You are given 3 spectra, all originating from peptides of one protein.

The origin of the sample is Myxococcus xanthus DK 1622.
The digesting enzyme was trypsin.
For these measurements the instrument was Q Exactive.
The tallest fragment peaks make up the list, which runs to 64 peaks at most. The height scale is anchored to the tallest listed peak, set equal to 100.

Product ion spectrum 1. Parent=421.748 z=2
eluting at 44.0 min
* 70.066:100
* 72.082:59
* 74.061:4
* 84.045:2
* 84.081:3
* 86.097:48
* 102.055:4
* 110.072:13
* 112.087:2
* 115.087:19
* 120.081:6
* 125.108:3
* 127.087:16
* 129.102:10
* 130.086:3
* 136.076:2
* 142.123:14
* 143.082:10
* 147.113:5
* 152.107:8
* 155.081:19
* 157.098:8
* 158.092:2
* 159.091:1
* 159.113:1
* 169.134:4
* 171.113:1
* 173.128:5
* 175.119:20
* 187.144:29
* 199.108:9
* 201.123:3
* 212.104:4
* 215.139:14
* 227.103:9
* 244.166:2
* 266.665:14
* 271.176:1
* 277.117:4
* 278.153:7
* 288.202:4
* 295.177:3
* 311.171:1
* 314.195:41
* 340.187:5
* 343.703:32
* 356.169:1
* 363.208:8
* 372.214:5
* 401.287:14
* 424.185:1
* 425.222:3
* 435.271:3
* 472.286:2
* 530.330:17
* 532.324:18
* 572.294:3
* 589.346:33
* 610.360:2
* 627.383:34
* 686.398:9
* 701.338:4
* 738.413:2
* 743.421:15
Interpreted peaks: 175.12 = y1 +R; 288.20 = y2 +L; 435.27 = y3 +F; 532.32 = y4 +P; 266.67 = y4++; 589.35 = y5 +G; 295.18 = y5++; 686.40 = y6 +P; 343.70 = y6++; 743.42 = y7 +G; 372.21 = y7++; 157.10 = b2 +VG; 311.17 = b4 +PG; 158.09 = y1-NH3; 271.18 = y2-NH3; 129.10 = a2; 127.09 = int. GP-CO; 155.08 = int. GP; 212.10 = int. GPG; 70.07 = immonium P; 72.08 = immonium V; 86.10 = immonium L/I; 112.09 = immonium R-NH3; 120.08 = immonium F
Assignment: VGPGPFLR (0.99)

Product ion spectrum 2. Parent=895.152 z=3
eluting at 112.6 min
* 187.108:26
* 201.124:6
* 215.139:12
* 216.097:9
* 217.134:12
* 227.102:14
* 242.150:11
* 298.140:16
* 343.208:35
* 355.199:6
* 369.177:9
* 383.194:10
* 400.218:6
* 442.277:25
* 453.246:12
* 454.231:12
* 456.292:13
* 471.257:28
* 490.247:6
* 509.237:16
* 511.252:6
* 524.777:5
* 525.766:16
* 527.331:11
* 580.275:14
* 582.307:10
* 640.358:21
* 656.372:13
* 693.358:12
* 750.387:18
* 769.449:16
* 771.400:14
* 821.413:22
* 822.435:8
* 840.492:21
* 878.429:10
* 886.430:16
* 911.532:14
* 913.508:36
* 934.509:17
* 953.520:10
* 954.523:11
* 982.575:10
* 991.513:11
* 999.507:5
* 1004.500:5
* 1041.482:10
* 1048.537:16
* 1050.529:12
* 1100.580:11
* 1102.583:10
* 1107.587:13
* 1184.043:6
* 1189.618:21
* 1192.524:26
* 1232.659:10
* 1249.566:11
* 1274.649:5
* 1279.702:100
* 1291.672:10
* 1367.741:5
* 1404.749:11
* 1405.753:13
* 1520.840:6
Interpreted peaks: 343.21 = y3 +PAR; 456.29 = y4 +L; 527.33 = y5 +A; 656.37 = y6 +E; 769.45 = y7 +L; 840.49 = y8 +A; 911.53 = y9 +A; 982.58 = y10 +A; 1279.70 = y13 +PEA; 640.36 = y13++; 1520.84 = y16 +GAL; 216.10 = b2 +QS; 400.22 = b4 +AL; 471.26 = b5 +A; 1050.53 = b11; 1291.67 = b14 +LGA; 1404.75 = b15 +L; 383.19 = b4-NH3; 453.25 = b5-H2O; 454.23 = b5-NH3; 1274.65 = b14-NH3; 227.10 = int. PE; 242.15 = int. ALG; 298.14 = int. PEA; 369.18 = int. PEAA; 509.24 = int. PPDAQ; 511.25 = int. PEAAAA; 580.28 = int. PPDAQA; 1405.75 = b15 isotope
Assignment: QSALAPPDAQALGALPEAAAALEALPAR (0.99)

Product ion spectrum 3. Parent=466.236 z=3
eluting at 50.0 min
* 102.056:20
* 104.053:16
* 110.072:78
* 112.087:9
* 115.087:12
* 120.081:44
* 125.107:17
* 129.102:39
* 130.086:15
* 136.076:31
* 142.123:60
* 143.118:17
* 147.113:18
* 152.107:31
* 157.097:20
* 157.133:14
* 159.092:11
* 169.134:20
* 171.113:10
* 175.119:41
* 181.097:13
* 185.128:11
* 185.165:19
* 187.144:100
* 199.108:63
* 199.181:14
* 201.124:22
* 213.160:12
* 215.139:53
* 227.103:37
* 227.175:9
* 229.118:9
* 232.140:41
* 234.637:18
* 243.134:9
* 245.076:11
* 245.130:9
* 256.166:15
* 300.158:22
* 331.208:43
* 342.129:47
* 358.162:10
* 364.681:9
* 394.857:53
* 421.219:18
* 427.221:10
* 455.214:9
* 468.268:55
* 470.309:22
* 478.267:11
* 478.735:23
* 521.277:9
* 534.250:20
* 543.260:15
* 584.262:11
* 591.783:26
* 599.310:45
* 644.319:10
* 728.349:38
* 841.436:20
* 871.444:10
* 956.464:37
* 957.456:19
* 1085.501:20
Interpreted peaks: 175.12 = y1 +R; 232.14 = y2 +G; 331.21 = y3 +V; 468.27 = y4 +H; 234.64 = y4++; 599.31 = y5 +M; 300.16 = y5++; 728.35 = y6 +E; 364.68 = y6++; 841.44 = y7 +L; 421.22 = y7++; 956.46 = y8 +D; 478.74 = y8++; 1085.50 = y9 +E; 543.26 = y9++; 591.78 = y10++ +P; 394.86 = y10+++; 215.14 = b2 +LT; 534.25 = y9-H2O++; 187.14 = a2; 129.10 = int. VG-CO; 157.10 = int. VG; 171.11 = int. TP-CO; 181.10 = int. TP-H2O; 199.11 = int. TP; 201.12 = int. DL-CO; 227.10 = int. PE; 229.12 = int. DL; 243.13 = int. LE; 245.08 = int. ED; 342.13 = int. PED; 358.16 = int. EDL; 455.21 = int. PEDL; 102.06 = immonium E; 104.05 = immonium M; 110.07 = immonium H; 112.09 = immonium R-NH3
Assignment: LTPEDLEMHVGR (0.99)

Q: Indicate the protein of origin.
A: Methyltransferase, RsmB/NOP family (MXAN_2578, Q1D976).

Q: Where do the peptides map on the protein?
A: QSALAPPDAQALGALPEAAAALEALPAR (136-163), LTPEDLEMHVGR (373-384), VGPGPFLR (445-452).

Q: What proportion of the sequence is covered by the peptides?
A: The peptides include 48 of the 472 residues of the protein (10%).